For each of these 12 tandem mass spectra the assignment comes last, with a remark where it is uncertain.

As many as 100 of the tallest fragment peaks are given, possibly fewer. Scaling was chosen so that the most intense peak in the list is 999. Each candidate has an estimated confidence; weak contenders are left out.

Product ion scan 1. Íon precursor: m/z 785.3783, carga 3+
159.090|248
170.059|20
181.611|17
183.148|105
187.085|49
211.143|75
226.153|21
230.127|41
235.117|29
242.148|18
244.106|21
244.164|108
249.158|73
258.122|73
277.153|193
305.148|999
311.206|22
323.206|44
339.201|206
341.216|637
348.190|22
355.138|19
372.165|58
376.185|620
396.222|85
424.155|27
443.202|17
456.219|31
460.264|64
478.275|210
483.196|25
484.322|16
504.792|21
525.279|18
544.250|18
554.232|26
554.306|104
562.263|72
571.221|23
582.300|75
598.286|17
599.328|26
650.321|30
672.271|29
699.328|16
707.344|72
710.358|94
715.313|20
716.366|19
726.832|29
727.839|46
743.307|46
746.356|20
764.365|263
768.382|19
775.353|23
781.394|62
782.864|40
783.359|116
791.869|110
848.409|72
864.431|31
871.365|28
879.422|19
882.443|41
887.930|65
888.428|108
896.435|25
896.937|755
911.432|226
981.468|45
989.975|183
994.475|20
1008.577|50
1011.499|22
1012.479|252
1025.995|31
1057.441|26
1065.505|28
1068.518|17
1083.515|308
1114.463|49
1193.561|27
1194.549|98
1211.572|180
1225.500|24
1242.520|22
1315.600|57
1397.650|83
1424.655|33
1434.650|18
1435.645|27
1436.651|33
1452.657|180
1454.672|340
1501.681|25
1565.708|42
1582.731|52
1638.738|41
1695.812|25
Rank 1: (+27.99)-YIAWPLQGWQATFGGGDHPPK [0.85]
Protein: Glutathione S-transferase class-mu 26 kDa isozyme (P08515)
Peaks accounted for: 159.09 [immonium W] | 183.15 [int PL-CO] | 211.14 [int PL] | 226.15 [y2-H2O] | 230.13 [int AW-CO] | 235.12 [int HP] | 242.15 [int LQ] | 244.11 [int GW] | 244.16 [y2] | 258.12 [int AW] | 277.15 [a2] | 305.15 [b2] | 323.21 [y3-H2O] | 339.20 [int PLQ] | 341.22 [y3] | 348.19 [a3] | 372.17 [int QGW] | 376.19 [b3] | 396.22 [int PLQG] | 443.20 [int GWQA] | 456.22 [y9^2] | 460.26 [y4-H2O] | 478.28 [y4] | 525.28 [int WPLQ] | 544.25 [b4-H2O] | 562.26 [b4] | 582.30 [int PLQGW] | 650.32 [y6] | 699.33 [y13^2] | 707.34 [y7] | 710.36 [int PLQGWQ] | 727.84 [y14^2] | 746.36 [y8-H2O] | 764.37 [y8] | 782.86 [y15-H2O^2] | 783.36 [y15-NH3^2] | 791.87 [y15^2] | 848.41 [y16^2] | 882.44 [b7-H2O] | 887.93 [y17-H2O^2] | 888.43 [y17-NH3^2] | 896.94 [y17^2] | 911.43 [y9] | 981.47 [y18-NH3^2] | 989.98 [y18^2] | 994.48 [y10-H2O] | 1012.48 [y10] | 1065.51 [y11-H2O] | 1083.52 [y11] | 1193.56 [y12-H2O] | 1194.55 [y12-NH3] | 1211.57 [y12] | 1397.65 [y13] | 1436.65 [y14-H2O] | 1454.67 [y14] | 1565.71 [y15-NH3] | 1582.73 [y15] | 1695.81 [y16]

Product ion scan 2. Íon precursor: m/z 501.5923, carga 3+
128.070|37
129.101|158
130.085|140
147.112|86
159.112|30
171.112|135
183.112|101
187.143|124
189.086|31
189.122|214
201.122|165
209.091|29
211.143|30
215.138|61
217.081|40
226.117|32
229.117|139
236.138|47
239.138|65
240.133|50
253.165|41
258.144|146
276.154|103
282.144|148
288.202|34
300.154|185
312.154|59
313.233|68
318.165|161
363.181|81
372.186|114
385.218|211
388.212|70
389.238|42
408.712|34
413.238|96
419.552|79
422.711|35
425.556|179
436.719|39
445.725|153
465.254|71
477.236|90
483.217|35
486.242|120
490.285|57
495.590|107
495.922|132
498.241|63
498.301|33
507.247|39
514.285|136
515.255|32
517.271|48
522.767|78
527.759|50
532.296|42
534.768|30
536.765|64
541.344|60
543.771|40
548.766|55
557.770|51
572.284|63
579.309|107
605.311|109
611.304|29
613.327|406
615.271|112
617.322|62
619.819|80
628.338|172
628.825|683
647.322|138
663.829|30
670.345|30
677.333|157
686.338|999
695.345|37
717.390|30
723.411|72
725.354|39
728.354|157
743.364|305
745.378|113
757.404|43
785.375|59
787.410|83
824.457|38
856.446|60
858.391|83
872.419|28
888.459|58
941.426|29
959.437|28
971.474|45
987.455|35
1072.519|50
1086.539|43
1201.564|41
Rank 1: unknown

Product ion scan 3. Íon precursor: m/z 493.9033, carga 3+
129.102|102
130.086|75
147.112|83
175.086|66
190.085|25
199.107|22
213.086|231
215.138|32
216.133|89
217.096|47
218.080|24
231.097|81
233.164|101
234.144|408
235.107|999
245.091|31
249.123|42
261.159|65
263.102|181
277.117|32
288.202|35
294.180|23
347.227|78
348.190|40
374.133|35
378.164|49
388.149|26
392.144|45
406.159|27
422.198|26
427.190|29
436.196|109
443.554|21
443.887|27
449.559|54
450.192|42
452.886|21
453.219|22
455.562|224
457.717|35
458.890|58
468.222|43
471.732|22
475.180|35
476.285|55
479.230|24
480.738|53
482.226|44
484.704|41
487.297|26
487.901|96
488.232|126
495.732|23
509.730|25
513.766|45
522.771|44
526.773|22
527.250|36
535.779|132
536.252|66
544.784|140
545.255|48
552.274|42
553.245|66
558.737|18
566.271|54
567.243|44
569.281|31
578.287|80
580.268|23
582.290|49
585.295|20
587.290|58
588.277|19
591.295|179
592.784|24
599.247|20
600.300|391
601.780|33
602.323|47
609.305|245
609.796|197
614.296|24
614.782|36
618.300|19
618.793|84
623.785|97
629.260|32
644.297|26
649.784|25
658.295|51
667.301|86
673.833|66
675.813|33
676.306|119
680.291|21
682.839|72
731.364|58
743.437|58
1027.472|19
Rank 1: DFETLKVDFLSK, carrying a calcium ion in place of two protons (+37.947 Da) at an undetermined site [0.90]
Protein: Glutathione S-transferase class-mu 26 kDa isozyme (P08515)
Peaks accounted for: 129.10 [y1-H2O] | 130.09 [y1-NH3] | 147.11 [y1] | 213.09 [int ET-H2O] | 215.14 [int TL] | 216.13 [y2-H2O] | 231.10 [int ET] | 233.16 [int FL-CO] | 234.14 [y2] | 235.11 [a2] | 245.09 [b2-H2O] | 249.12 [int FE-CO] | 261.16 [int FL] | 263.10 [b2] | 277.12 [int FE] | 347.23 [y3] | 348.19 [int FLS] | 374.13 [b3-H2O] | 378.16 [int FET] | 392.14 [b3] | 455.56 [y11^3] | 475.18 [b4-H2O] | 476.29 [y4-H2O] | 484.70 [b8-H2O^2] | 487.90 [prec-H2O^3] | 488.23 [prec-NH3^3] | 535.78 [y9-H2O^2] | 544.78 [y9^2] | 567.24 [b9^2] | 600.30 [y10-H2O^2] | 609.31 [y10^2] | 614.78 [b10-H2O^2] | 623.79 [b10^2] | 629.26 [y5-H2O] | 658.30 [b11-H2O^2] | 667.30 [b11^2] | 673.83 [y11-H2O^2] | 682.84 [y11^2]

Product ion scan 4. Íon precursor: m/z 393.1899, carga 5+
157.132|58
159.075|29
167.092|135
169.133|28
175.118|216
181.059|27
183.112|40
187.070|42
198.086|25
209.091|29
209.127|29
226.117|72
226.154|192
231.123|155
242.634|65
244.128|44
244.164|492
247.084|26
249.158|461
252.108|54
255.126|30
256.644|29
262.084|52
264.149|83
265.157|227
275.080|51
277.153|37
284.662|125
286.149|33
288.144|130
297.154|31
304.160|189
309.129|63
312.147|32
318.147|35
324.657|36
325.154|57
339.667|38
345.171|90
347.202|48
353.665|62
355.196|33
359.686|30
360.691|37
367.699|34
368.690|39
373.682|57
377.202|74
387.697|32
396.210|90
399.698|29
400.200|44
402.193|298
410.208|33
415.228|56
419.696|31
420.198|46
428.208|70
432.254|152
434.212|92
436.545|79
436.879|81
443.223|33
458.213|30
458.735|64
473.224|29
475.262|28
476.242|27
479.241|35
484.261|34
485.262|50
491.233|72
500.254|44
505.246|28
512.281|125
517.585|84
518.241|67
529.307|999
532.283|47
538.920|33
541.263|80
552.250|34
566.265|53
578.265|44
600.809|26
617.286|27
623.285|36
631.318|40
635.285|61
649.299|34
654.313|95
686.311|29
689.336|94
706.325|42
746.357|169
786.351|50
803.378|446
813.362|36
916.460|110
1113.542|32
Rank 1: YIADKH(+57.02)NM(+15.99)LGGC(+57.02)PKER [0.60]; alternatively YIADK(+57.02)HNM(+15.99)LGGC(+57.02)PKER [0.10]
The doubt is over which residue is modified.
Peaks accounted for under the best match: 159.08 [int AD-CO] | 175.12 [y1] | 187.07 [int AD] | 226.15 [int PK] | 244.13 [int DK] | 249.16 [a2] | 256.64 [y4-NH3^2] | 262.08 [int NM(+15.99)] | 265.16 [y4^2] | 275.08 [int GGC(+57.02)] | 277.15 [b2] | 286.15 [y2-H2O] | 304.16 [y2] | 309.13 [int H(+57.02)N] | 318.15 [int M(+15.99)LG] | 345.17 [y5^2] | 355.20 [int PKE] | 373.68 [y6^2] | 402.19 [y7^2] | 415.23 [y3-NH3] | 432.25 [y3] | 458.74 [y8^2] | 491.23 [prec^4] | 512.28 [y4-NH3] | 529.31 [y4] | 538.92 [y13^3] | 552.25 [int DKH(+57.02)N] | 654.31 [y11-CH4SO^2] | 686.31 [y11^2] | 689.34 [y5] | 746.36 [y6] | 786.35 [y7-NH3] | 803.38 [y7] | 916.46 [y8] | 1113.54 [y10-CH4SO]

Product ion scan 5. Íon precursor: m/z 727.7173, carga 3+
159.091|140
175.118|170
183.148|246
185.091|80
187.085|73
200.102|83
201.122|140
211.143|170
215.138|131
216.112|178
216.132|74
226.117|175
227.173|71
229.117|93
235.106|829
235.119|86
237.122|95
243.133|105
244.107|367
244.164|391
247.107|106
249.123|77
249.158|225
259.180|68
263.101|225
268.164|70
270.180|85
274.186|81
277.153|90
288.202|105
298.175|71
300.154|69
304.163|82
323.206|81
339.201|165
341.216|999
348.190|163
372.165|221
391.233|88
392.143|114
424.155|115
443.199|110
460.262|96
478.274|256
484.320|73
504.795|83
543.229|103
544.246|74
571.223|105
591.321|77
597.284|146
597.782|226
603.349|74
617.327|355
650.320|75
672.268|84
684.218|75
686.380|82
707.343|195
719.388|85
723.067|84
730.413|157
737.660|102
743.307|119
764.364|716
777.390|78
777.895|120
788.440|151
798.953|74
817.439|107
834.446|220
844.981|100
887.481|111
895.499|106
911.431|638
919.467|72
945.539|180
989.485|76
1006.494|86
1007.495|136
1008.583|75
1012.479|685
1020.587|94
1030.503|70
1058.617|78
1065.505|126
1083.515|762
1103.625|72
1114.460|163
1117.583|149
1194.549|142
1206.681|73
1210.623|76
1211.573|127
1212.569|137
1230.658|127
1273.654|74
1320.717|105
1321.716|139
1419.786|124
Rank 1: DFETLK(+27.99)VDFLSKLPEMLK [0.75]
Peaks accounted for: 235.11 [a2] | 263.10 [b2] | 391.23 [y3] | 392.14 [b3] | 603.35 [y10^2] | 617.33 [y5] | 730.41 [y6] | 788.44 [y13^2] | 844.98 [y14^2] | 895.50 [y15^2] | 945.54 [y8] | 1058.62 [y9] | 1320.72 [y11] | 1321.72 [y11 M+1] | 1419.79 [y12]

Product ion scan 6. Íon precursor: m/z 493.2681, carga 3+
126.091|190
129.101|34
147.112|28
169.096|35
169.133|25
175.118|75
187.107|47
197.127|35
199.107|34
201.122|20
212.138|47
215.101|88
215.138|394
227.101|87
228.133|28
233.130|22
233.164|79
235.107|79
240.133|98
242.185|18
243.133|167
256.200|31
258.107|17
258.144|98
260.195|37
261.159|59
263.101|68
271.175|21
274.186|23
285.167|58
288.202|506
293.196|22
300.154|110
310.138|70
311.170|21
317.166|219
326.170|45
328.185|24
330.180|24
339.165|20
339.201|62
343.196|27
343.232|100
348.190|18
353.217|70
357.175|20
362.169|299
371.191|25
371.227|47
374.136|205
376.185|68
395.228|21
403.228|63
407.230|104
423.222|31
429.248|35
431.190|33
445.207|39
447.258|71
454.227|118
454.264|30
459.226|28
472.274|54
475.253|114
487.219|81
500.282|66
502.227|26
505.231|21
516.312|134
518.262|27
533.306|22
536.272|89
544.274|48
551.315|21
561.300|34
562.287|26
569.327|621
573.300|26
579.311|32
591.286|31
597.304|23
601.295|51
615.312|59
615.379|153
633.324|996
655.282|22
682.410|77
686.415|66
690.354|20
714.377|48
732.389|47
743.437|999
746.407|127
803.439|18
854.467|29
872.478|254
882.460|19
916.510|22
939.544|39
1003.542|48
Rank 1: VDFLSK(+42.01)LPEM(+15.99)LK [0.90]
Protein: Glutathione S-transferase class-mu 26 kDa isozyme (P08515)
Peaks accounted for: 126.09 [immonium K(ac)-NH3] | 129.10 [y1-H2O] | 147.11 [y1] | 187.11 [a2] | 215.10 [b2] | 242.19 [y2-H2O] | 260.20 [y2] | 285.17 [y5-CH4SO^2] | 317.17 [y5^2] | 330.18 [int FLS-H2O] | 343.23 [y3-CH4SO] | 348.19 [int FLS] | 353.22 [int LSK(+42.01)-H2O] | 362.17 [b3] | 371.23 [int LSK(+42.01)] | 374.14 [int PEM(+15.99)] | 376.19 [int DFL] | 407.23 [y3] | 447.26 [a4] | 472.27 [y4-CH4SO] | 475.25 [b4] | 487.22 [int LPEM(+15.99)] | 518.26 [y4-H2O] | 536.27 [y4] | 544.27 [b5-H2O] | 562.29 [b5] | 569.33 [y5-CH4SO] | 601.30 [b10-NH3^2] | 615.31 [y5-H2O] | 633.32 [y5] | 682.41 [y6-CH4SO] | 714.38 [b6-H2O] | 732.39 [b6] | 746.41 [y6] | 916.51 [y7] | 939.54 [y8-CH4SO] | 1003.54 [y8]

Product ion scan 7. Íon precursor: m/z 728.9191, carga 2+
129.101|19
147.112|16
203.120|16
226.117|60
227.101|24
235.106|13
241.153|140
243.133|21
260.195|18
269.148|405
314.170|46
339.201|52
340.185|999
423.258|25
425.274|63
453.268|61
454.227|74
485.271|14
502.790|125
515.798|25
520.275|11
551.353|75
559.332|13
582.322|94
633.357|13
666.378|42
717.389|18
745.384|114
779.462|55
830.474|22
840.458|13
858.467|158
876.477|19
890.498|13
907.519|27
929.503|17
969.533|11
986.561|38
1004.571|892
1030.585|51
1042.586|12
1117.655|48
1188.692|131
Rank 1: (+26.02)-IEAIPQIDKYLK [0.85]
Protein: Glutathione S-transferase class-mu 26 kDa isozyme (P08515)
Peaks accounted for: 129.10 [y1-H2O] | 147.11 [y1] | 226.12 [int PQ] | 241.15 [a2] | 260.20 [y2] | 269.15 [b2] | 314.17 [int EAI] | 339.20 [int IPQ] | 340.19 [b3] | 423.26 [y3] | 425.27 [a4] | 453.27 [b4] | 454.23 [int PQID] | 485.27 [int QIDK] | 502.79 [y8^2] | 520.28 [int IDKY] | 551.35 [y4] | 559.33 [y9^2] | 582.32 [int PQIDK] | 666.38 [y5] | 745.38 [int PQIDKY] | 779.46 [y6] | 890.50 [y7-NH3] | 907.52 [y7] | 986.56 [y8-H2O] | 1004.57 [y8] | 1117.66 [y9] | 1188.69 [y10]

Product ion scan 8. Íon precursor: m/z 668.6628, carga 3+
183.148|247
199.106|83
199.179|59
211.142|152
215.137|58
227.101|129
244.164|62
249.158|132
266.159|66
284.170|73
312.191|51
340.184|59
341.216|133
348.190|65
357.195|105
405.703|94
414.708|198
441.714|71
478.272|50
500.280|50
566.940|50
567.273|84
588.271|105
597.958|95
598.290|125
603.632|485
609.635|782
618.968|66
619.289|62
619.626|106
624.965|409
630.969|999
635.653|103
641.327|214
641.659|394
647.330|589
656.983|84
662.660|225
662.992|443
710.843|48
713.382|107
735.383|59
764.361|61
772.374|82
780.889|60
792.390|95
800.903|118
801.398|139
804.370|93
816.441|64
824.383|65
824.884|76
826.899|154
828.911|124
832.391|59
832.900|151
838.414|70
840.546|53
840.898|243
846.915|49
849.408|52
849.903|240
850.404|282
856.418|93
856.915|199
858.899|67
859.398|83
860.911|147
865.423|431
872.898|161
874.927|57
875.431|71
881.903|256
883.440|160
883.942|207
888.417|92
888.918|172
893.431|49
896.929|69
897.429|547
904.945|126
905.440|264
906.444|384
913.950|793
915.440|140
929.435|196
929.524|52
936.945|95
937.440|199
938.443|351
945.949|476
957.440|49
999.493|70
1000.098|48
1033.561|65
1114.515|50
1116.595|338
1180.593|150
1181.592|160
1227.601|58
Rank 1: LPEMLK(+57.02)MFEDRLC(+57.02)HK [0.45]; alternatively LPEMLKM(+57.02)FEDRLC(+57.02)HK [0.20]
The doubt is over which residue is modified.
Peaks accounted for under the best match: 183.15 [a2] | 211.14 [b2] | 266.16 [y2-H2O] | 284.17 [y2] | 312.19 [a3] | 340.18 [b3] | 357.20 [y5^2] | 405.70 [y6-H2O^2] | 414.71 [y6^2] | 630.97 [y14^3] | 662.66 [prec-H2O^3] | 662.99 [prec-NH3^3] | 710.84 [y10^2] | 713.38 [y5] | 772.37 [b12-NH3^2] | 780.89 [b12^2] | 824.38 [y12-NH3^2] | 824.88 [y12-NH3^2 M+1] | 832.90 [y12^2] | 860.91 [b13^2] | 883.44 [b7-NH3] | 888.42 [y13-H2O^2] | 888.92 [y13-H2O^2 M+1] | 897.43 [y13^2] | 929.44 [b14^2] | 936.95 [y14-H2O^2] | 937.44 [y14-NH3^2] | 945.95 [y14^2]

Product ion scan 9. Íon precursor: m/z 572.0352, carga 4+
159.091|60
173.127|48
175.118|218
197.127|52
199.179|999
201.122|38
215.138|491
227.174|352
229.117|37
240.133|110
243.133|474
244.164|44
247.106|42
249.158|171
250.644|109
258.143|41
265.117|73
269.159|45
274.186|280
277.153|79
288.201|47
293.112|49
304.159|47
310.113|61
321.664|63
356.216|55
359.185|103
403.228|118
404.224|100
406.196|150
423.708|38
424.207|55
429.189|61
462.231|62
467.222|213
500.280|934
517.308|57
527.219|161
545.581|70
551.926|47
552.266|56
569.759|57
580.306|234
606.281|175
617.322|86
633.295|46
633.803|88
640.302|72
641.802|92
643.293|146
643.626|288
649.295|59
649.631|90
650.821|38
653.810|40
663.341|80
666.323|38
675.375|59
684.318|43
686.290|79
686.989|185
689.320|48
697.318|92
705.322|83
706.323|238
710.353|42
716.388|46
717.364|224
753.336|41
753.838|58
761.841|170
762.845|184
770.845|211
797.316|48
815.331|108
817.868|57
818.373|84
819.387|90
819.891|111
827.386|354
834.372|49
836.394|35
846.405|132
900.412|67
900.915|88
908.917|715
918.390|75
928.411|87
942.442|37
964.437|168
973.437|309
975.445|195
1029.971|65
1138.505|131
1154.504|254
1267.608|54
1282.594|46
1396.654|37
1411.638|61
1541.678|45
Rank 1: unidentified

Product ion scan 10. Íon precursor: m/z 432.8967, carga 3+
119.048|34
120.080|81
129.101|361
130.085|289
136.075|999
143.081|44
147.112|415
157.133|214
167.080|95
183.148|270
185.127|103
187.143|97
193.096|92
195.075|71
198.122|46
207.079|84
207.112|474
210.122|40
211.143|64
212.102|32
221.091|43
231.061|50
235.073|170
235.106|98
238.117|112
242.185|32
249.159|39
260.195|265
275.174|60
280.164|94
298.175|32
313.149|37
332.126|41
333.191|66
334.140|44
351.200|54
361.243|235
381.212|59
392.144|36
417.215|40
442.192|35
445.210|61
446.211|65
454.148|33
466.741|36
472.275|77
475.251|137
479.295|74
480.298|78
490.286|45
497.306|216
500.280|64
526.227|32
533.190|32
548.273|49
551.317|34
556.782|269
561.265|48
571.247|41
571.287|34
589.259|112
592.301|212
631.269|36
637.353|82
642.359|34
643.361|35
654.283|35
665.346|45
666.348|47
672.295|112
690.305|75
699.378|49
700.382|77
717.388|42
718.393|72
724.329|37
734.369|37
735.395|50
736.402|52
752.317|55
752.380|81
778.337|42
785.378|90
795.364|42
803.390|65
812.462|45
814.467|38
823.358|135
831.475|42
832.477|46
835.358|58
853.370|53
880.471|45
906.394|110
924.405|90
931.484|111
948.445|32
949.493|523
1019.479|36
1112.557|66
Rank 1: IAYS(-18.01)KDFETLK [0.90]
Protein: Glutathione S-transferase class-mu 26 kDa isozyme (P08515)
Peaks accounted for: 120.08 [immonium F] | 129.10 [y1-H2O] | 130.09 [y1-NH3] | 136.08 [immonium Y] | 147.11 [y1] | 157.13 [a2] | 185.13 [b2] | 198.12 [int S(-18.01)K] | 207.11 [int AY-CO] | 235.11 [int AY] | 242.19 [y2-H2O] | 260.20 [y2] | 313.15 [int S(-18.01)KD] | 361.24 [y3] | 392.14 [int DFE] | 417.22 [b4] | 466.74 [y8-NH3^2] | 472.28 [y4-H2O] | 475.25 [y8^2] | 490.29 [y4] | 548.27 [y9-NH3^2] | 556.78 [y9^2] | 592.30 [y10^2] | 637.35 [y5] | 734.37 [y6-H2O] | 752.38 [y6] | 880.47 [y7] | 931.48 [y8-H2O] | 949.49 [y8] | 1019.48 [b9-H2O] | 1112.56 [y9]

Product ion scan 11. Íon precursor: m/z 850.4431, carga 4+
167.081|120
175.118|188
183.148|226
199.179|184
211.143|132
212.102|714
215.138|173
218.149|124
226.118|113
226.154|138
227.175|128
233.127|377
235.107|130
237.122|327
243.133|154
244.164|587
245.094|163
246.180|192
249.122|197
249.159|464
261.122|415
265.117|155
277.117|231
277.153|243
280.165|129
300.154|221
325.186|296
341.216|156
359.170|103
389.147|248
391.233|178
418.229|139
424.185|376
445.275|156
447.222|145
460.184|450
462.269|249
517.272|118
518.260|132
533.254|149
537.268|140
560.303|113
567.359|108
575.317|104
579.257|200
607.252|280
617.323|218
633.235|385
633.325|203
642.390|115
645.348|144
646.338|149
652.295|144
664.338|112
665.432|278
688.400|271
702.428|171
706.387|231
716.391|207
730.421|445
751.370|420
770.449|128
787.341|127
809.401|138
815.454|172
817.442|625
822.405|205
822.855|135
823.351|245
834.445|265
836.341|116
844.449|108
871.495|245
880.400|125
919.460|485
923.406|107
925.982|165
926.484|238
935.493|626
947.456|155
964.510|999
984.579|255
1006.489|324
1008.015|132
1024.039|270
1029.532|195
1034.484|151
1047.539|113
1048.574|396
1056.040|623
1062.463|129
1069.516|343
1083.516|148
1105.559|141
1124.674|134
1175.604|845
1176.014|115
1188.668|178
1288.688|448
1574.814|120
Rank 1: KFELGLEFPNLPYYIDGDVKLT(+27.99)QSMAIIR [0.15]; alternatively KFELGLEFPNLPYYIDGDVKLTQS(+27.99)MAIIR [0.15]; alternatively KFELGLEFPNLPYYIDGDVK(+27.99)LTQSMAIIR [0.10]
The doubt is over which residue is modified.
Peaks accounted for under the best match: 175.12 [y1] | 575.32 [b5] | 688.40 [b6] | 817.44 [b7] | 844.45 [y15^2] | 925.98 [y16^2] | 926.48 [y16^2 M+1] | 964.51 [b8] | 1056.04 [y18^2] | 1175.60 [b10] | 1188.67 [y10] | 1288.69 [b11] | 1574.81 [y14]

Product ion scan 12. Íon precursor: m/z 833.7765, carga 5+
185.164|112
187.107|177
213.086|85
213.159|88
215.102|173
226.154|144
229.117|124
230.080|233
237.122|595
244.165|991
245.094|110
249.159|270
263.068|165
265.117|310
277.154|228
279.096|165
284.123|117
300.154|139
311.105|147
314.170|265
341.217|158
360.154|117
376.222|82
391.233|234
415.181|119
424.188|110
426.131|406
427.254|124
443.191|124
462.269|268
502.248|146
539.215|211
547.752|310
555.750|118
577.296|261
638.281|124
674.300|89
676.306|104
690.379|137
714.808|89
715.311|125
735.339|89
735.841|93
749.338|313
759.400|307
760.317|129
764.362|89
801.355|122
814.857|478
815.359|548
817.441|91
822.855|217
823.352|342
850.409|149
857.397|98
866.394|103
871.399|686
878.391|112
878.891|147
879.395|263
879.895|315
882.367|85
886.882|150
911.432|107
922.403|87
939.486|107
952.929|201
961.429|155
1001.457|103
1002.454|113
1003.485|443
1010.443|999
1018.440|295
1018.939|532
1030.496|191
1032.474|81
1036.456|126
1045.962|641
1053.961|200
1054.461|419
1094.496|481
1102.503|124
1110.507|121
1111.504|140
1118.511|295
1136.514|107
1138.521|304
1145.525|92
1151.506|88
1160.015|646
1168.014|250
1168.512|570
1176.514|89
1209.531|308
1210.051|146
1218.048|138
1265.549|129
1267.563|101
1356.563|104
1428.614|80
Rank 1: TYLNGDHVTHPDFMLYDALDVVLYM(+15.99)DPM(+31.99)C(+57.02)LDAFPK [0.85]
Protein: Glutathione S-transferase class-mu 26 kDa isozyme (P08515)
Peaks accounted for: 226.15 [y2-H2O] | 237.12 [a2] | 244.17 [y2] | 265.12 [b2] | 300.15 [int DAL] | 314.17 [int DVV] | 360.15 [int PDF] | 376.22 [int VLY] | 391.23 [y3] | 415.18 [int DALD] | 424.19 [int LYM(+15.99)] | 426.13 [int YM(+15.99)D] | 427.25 [int LDVV] | 462.27 [y4] | 539.22 [int LYM(+15.99)D] | 555.75 [y9^2] | 577.30 [y5] | 690.38 [y6] | 735.34 [b19^3] | 749.34 [b13^2] | 801.36 [b7] | 814.86 [b14^2] | 815.36 [b14^2 M+1] | 850.41 [y7] | 871.40 [b15^2] | 952.93 [b16^2] | 1001.46 [b9] | 1002.45 [b9 M+1] | 1010.44 [b17^2] | 1045.96 [b18^2] | 1102.50 [b19^2] | 1138.52 [b10] | 1151.51 [b20-NH3^2] | 1160.02 [b20^2]

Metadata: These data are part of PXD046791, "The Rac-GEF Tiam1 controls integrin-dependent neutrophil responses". This one is from Mus musculus. The study asks how the Rac-GEF Tiam1 controls neutrophil adhesion, migration and effector responses. Proteins binding nucleotide-free GST-Rac1-G15A were pulled down from fMLP-stimulated wild type and Tiam1 knockout mouse neutrophils and identified by mass spectrometry. The sample: material: neutrophils; treatment: fMLP; bait GST-Rac1-G15A; extract: GST-Rac1-G15A pull-down, high-pH reversed-phase fractions. Peptides were generated by digestion with trypsin. Data were collected with HCD fragmentation on Orbitrap Fusion Lumos.